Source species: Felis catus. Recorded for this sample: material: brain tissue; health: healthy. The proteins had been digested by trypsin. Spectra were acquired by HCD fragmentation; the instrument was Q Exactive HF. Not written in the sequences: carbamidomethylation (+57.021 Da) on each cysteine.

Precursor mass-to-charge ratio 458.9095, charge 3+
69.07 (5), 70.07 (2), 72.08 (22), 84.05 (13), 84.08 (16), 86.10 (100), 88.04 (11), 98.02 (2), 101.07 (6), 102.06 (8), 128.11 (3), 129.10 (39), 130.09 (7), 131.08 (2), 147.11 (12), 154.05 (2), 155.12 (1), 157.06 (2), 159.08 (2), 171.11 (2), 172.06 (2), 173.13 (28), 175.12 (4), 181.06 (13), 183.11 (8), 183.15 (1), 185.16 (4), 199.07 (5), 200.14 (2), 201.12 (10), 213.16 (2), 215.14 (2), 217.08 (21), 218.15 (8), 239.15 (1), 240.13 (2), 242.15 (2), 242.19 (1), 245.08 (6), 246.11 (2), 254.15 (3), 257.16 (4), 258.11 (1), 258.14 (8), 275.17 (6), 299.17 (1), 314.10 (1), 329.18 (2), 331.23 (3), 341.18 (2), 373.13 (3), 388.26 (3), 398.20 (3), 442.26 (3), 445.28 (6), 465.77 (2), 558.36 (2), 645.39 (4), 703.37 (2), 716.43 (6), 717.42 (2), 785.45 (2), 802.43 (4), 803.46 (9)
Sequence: DESLKVDEQLAK
Chance of being right: 99%
Modifications: none
Theoretical neutral mass: 1373.7038 Da
Matched intensity: 66%
Cleavages seen: 7 of 11
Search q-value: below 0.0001
Source protein: Annexin (ANXA3, A0ABI7Z9A7)
Protein positions: 311-322
Protein's organism: Felis catus
Fragment annotation: 72.08 [imm(V)], 84.05 [imm(E-H2O)], 84.08 [imm(K-NH3)], 86.10 [imm(L/I)], 88.04 [a1], 101.07 [imm(Q)], 102.06 [imm(E)], 129.10 [y1-H2O], 130.09 [y1-NH3], 147.11 [y1], 200.14 [y2-H2O], 201.12 [y2-NH3], 217.08 [a2], 218.15 [y2], 242.15 [int QL], 242.19 [int LK], 245.08 [b2], 258.11 [int EQ], 314.10 [b3-H2O], 331.23 [y3], 373.13 [int DEQ], 442.26 [y4-NH3], 465.77 [y8++], 703.37 [y6], 802.43 [y7]
Looks chimeric with: ISASLGLQK, charge 2, m/z 458.78; its peaks: 275.17 [y2], 388.26 [y3], 445.28 [y4], 558.36 [y5], 645.39 [y6], 716.43 [y7], 803.46 [y8]